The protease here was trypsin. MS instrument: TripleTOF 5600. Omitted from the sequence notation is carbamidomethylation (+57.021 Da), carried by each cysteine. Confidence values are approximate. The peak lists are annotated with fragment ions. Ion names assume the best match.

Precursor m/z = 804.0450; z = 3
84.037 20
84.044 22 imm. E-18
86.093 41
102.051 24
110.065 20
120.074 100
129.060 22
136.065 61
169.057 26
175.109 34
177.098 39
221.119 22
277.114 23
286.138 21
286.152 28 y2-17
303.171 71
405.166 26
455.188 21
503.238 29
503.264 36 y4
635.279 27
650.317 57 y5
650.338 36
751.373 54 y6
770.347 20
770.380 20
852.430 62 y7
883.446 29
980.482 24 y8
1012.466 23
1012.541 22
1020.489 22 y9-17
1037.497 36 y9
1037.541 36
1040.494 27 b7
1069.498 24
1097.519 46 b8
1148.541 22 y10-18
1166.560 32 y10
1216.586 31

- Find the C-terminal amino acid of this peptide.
  Arginine, written R.

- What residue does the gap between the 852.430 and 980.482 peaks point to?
  Observed difference: 128.052. Matching residue: glutamine (Q). Residue mass: 128.059.

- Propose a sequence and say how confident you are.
  YWREYLEGFEGQTTFAEQR, near certain

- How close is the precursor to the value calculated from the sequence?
  The calculated m/z comes out at 804.0415, for an error of +4.4 ppm.